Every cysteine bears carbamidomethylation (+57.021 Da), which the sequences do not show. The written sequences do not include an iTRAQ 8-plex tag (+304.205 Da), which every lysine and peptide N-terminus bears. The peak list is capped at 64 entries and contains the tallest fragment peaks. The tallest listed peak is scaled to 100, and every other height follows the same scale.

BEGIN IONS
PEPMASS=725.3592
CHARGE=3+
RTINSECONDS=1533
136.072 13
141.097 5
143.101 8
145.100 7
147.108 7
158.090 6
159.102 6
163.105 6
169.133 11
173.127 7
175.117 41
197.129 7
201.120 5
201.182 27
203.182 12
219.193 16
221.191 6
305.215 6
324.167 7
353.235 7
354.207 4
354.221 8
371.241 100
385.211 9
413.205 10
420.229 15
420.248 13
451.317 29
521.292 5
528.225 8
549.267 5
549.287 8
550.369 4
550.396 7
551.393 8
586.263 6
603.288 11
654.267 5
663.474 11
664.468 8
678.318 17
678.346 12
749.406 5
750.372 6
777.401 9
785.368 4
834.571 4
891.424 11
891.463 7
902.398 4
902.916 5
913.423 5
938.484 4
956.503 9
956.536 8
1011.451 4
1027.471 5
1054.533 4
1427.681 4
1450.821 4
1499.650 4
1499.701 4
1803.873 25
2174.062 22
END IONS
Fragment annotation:
y1 +R	175.117
y3 +PV	371.241
b2 +DE	549.287
b3 +E	678.318
b4 +V	777.401
b5 +N	891.424
b12	1803.873
y1-NH3	158.090
y3-NH3	354.207
y8-NH3	956.503
a2	521.292
a4	749.406
int(PSRFD)	603.288
whole tag	305.215
Putative IDs:
1. DEEVNYFPSRFDPVR | 0.90
PTMs: only the fixed ones
Chemical formula: C91[13C]7H144N25[15N]O30
Precursor error: -8.7 ppm
Bond coverage: 6 of 14
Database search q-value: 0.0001
Source protein: Catalase (Ahy_A08g037744, A0A445BRP0)
Species: Arachis hypogaea

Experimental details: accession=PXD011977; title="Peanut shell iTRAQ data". The origin of the sample is Arachis hypogaea. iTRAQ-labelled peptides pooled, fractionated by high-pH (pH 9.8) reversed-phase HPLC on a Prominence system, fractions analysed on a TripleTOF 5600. Sample details: run type: fraction series; material: shell; extract: high-pH reversed-phase peptide fraction; itraq channels: mixed treatment conditions. Enzyme used for proteolysis: trypsin. Which instrument? TripleTOF 5600.